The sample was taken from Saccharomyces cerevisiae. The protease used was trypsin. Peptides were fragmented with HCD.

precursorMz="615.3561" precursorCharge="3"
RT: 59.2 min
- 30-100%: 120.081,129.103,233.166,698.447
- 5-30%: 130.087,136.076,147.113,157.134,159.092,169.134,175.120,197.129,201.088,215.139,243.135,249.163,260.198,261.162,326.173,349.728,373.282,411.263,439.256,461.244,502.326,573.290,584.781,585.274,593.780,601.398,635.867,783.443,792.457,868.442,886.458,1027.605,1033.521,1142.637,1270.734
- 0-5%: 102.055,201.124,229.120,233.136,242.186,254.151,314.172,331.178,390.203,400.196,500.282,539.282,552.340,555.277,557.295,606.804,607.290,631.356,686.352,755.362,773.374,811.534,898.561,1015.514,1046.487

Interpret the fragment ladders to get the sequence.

The neutral mass calculated from the precursor m/z 615.3561 and charge 3+ is 1843.046 Da.

y ladder from the C-terminus, baseline water + proton = 19.018:
y1 147.113: +128.095 = K
y2 260.198: +113.085 = L/I
y3 373.282: +113.084 = L/I
y4 502.326: +129.044 = E
y5 601.398: +99.072 = V
y6 698.447: +97.049 = P
y7 811.534: +113.087 = L/I
y8 898.561: +87.027 = S
y9 1027.605: +129.044 = E
y10 1142.637: +115.032 = D
y11 1270.734: +128.097 = K
Whole peptide (MH+) minus the last y ion: 573.32 = a gap of unknown composition

b series read N-terminus first; origin at a proton (1.007):
b2 261.162: +260.155 = a gap, perhaps F + L/I
b3 390.203: +129.041 = E
b4 461.244: +71.041 = A
b 1033.521: +572.277 = a gap of unknown composition

Between the cleavages of b 461.244 and y 1270.734, by the precursor mass: 113.08 = L/I

What the steps support is <gap 260.155>EALKDESLPVELLK; they leave the rest open. Mass does not tell L from I, so L stands for either.

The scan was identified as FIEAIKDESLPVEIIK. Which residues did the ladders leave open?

260.155: FI, 260.152 by calculation
Its calculated mass is 1843.034 Da, and the precursor gives 1843.046.

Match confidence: confident, 99%
Fragment ions: y1 147.113, y2 260.198, y3 373.282, y4 502.326, y5 601.398, y6 698.447, y6^2 349.728, y7 811.534, y8 898.561, y9 1027.605, y10 1142.637, y11 1270.734, y11^2 635.867, y14^2 792.457, b2 261.162, b3 390.203, b4 461.244, b9 1033.521, y1-18 129.103, y1-17 130.087, y2-18 242.186, y14-18^2 783.443, b9-18 1015.514, a2 233.166, int(PV-28) 169.134, int(PV) 197.129, int(EA) 201.088, int(SL) 201.124, int(IE-28) 215.139, int(VE) 229.120, int(IE) 243.135, int(IEA) 314.172, int(PVE) 326.173, int(LPVE) 439.256, int(PVEII) 552.340, imm. E 102.055, imm. F 120.081